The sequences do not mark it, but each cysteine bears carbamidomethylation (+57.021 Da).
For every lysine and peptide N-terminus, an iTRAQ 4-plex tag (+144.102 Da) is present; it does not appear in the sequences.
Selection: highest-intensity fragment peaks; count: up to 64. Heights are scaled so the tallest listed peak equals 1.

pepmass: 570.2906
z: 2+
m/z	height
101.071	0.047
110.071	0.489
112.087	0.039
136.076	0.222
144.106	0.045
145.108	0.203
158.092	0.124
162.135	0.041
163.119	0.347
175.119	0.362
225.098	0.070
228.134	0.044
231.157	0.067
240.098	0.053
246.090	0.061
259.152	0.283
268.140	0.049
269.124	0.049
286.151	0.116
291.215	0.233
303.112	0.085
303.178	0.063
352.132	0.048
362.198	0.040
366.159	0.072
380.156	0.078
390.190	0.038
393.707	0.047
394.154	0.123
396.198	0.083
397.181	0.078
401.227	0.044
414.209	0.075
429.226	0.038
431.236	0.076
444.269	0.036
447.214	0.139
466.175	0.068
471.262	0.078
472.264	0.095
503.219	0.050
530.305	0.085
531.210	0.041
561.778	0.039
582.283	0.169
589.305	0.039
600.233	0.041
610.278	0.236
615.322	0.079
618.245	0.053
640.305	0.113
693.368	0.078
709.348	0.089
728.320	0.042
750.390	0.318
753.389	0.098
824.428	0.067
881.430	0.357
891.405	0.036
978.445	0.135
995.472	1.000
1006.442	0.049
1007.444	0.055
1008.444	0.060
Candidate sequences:
1. NMGYVQQR (confidence 99%)
Modifications: only the fixed ones; Elemental formula: C45[13C]3H78N15[15N]O14S; Theoretical neutral mass: 1138.5675 Da; Explained intensity: 43%; Backbone bonds with an ion: 7 of 7; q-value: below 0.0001; Organism: Mus musculus; Stretches of unproven order: none
Peaks accounted for: 175.119 y1, 303.178 y2, 431.236 y3, 530.305 y4, 693.368 y5, 750.390 y6, 881.430 y7, 259.152 b1, 390.190 b2, 447.214 b3, 610.278 b4, 709.348 b5, 158.092 y1-NH3, 286.151 y2-NH3, 414.209 y3-NH3, 231.157 a1, 362.198 a2, 582.283 a4, 561.778 prec-NH3²⁺, 352.132 internal MGY, 101.071 imm Q, 112.087 imm R-NH3, 136.076 imm Y, 145.108 whole tag

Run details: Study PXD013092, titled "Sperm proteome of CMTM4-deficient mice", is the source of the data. The sample analysed here came from Mus musculus. Sample conditions: material: sperm; itraq mix: Cmtm4 knockout and wild type. Digested with trypsin. Data were collected on Q Exactive.